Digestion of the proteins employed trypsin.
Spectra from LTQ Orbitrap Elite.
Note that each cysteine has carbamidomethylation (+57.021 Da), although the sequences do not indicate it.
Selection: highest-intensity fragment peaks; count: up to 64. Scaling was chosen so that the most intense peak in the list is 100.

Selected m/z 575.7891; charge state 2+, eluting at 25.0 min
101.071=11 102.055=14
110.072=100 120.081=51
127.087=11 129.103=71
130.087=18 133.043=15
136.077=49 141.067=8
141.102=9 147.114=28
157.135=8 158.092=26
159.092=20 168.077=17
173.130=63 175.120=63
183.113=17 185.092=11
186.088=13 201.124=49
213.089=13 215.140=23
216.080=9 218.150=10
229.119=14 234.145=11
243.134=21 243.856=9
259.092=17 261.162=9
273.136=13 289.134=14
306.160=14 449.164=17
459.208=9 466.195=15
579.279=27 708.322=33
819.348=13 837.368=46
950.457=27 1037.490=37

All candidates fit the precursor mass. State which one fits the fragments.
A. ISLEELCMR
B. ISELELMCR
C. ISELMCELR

Which one? A, ISLEELCMR.

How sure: 99%
Ions assigned: 102.06 imm E, 133.04 imm C(cam), 158.09 y1-NH3, 173.13 a2, 175.12 y1, 183.11 b2-H2O, 201.12 b2, 215.14 LE-CO internal, 243.13 LE internal, 259.09 EE internal, 289.13 y2-NH3, 306.16 y2, 449.16 y3-NH3, 466.20 y3, 579.28 y4, 708.32 y5, 819.35 y6-H2O, 837.37 y6, 950.46 y7, 1037.49 y8